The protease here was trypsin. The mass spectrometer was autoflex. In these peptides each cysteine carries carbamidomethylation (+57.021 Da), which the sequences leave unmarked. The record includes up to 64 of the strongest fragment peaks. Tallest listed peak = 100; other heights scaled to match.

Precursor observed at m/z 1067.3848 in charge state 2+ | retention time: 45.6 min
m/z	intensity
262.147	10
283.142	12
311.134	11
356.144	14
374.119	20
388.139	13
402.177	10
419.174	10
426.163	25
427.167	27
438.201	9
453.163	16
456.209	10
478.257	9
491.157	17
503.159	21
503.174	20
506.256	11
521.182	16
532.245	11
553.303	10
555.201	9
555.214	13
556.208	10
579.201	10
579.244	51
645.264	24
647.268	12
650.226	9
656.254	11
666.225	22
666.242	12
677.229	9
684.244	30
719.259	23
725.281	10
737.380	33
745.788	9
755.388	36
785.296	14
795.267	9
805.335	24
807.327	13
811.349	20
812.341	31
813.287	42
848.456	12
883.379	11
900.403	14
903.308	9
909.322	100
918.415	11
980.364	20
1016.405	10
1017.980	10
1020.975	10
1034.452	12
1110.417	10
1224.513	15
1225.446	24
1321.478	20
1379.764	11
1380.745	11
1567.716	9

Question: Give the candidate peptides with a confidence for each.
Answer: YFDEEEPEDAPS(+79.97)PELDGD
Chance of being right: 99%

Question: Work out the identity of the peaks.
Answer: 909.322 = y8 | 813.287 = b6 | 684.244 = b5 | 426.163 = b3 | 1225.446 = b10 | 645.264 = y6 | 719.259 = int(PS(+79.97)PELD) | 503.159 = int(DEEE) | 1321.478 = y12 | 811.349 = y8-H3PO4 | 374.119 = int(DEE) | 980.364 = y9 | 521.182 = int(FDEE) | 356.144 = int(EEP) | 785.296 = a6 | 555.214 = b4 | 283.142 = a2 | 666.242 = b5-H2O | 656.254 = a5 | 311.134 = b2 | 419.174 = y4 | 795.267 = b6-H2O

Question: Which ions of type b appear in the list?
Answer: b2, b3, b4, b5, b6 and b10.

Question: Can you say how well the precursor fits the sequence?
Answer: Calculation gives m/z 1067.3884, hence an error of -3.4 ppm.

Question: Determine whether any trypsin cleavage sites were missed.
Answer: There are none.